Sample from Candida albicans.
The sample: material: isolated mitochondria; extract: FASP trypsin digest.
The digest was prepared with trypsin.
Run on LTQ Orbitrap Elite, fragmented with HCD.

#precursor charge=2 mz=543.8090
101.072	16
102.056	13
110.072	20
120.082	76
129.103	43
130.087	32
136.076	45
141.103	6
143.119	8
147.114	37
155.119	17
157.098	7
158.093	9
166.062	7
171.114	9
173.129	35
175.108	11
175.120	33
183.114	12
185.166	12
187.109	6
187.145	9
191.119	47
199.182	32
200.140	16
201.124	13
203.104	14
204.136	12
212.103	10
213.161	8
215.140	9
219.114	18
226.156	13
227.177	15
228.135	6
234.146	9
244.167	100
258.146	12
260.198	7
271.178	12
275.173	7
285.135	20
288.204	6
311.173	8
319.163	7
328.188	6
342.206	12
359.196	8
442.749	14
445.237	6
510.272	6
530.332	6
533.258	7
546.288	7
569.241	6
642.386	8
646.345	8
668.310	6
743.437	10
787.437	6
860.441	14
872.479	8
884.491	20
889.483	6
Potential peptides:
1) ILDVLSSDPK (0.99)
Error: +6.1 ppm; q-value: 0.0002; Protein match: Trehalose-phosphatase (TPS2, Q5AI14); Location: 583-592; Measured neutral mass: 1085.603 Da
Fragment matches:
101.072	16 "unassigned"
102.056	13 "unassigned"
110.072	20 "unassigned"
120.082	76 "unassigned"
129.103	43 "y1-H2O"
130.087	32 "y1-NH3"
136.076	45 "unassigned"
141.103	6 "unassigned"
143.119	8 "unassigned"
147.114	37 "y1"
155.119	17 "unassigned"
157.098	7 "unassigned"
158.093	9 "unassigned"
166.062	7 "unassigned"
171.114	9 "unassigned"
173.129	35 "unassigned"
175.108	11 "unassigned"
175.120	33 "unassigned"
183.114	12 "unassigned"
185.166	12 "unassigned"
187.109	6 "unassigned"
187.145	9 "unassigned"
191.119	47 "unassigned"
199.182	32 "a2"
200.140	16 "unassigned"
201.124	13 "unassigned"
203.104	14 "unassigned"
204.136	12 "unassigned"
212.103	10 "unassigned"
213.161	8 "unassigned"
215.140	9 "unassigned"
219.114	18 "unassigned"
226.156	13 "y2-H2O"
227.177	15 "b2"
228.135	6 "unassigned"
234.146	9 "unassigned"
244.167	100 "y2"
258.146	12 "unassigned"
260.198	7 "unassigned"
271.178	12 "unassigned"
275.173	7 "unassigned"
285.135	20 "unassigned"
288.204	6 "unassigned"
311.173	8 "unassigned"
319.163	7 "unassigned"
328.188	6 "LDV internal"
342.206	12 "b3"
359.196	8 "y3"
442.749	14 "unassigned"
445.237	6 "unassigned"
510.272	6 "unassigned"
530.332	6 "unassigned"
533.258	7 "y5"
546.288	7 "unassigned"
569.241	6 "unassigned"
642.386	8 "unassigned"
646.345	8 "y6"
668.310	6 "unassigned"
743.437	10 "unassigned"
787.437	6 "unassigned"
860.441	14 "y8"
872.479	8 "unassigned"
884.491	20 "unassigned"
889.483	6 "unassigned"